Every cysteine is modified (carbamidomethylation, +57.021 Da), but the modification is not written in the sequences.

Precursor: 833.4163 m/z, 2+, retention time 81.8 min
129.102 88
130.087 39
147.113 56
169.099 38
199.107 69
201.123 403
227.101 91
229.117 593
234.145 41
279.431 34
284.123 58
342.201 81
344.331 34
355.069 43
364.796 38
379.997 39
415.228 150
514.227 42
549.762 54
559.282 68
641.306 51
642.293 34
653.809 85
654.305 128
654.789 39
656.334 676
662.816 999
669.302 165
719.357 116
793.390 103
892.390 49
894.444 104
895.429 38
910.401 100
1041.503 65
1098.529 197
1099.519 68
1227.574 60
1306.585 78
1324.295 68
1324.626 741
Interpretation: DLLPEGFTHPGSPNGK - 99%
Molecular formula: C74H112N20O24
Intensity explained: 83%
Backbone bonds with an ion: 11 of 15
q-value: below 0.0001
Observed mass: 1664.818 Da
Interpreted peaks: 129.10 y1-H2O, 130.09 y1-NH3, 147.11 y1, 199.11 int(PE-CO), 201.12 a2, 227.10 int(PE), 229.12 b2, 284.12 int(PEG), 342.20 b3, 415.23 y4, 549.76 y11 2+, 559.28 y6, 653.81 y13-H2O 2+, 654.31 y13-NH3 2+, 656.33 y7, 662.82 y13 2+, 719.36 y14 2+, 793.39 y8, 894.44 y9, 1041.50 y10, 1098.53 y11, 1227.57 y12, 1324.63 y13

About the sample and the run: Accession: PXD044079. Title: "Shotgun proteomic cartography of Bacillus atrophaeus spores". Sampled organism(s): Bacillus atrophaeus ATCC 9372. The sample: strain: ATCC 9372; material: spores; extract: SDS-PAGE single band, trypsin digest. Digestion enzyme: trypsin. Instrument | Q Exactive HF.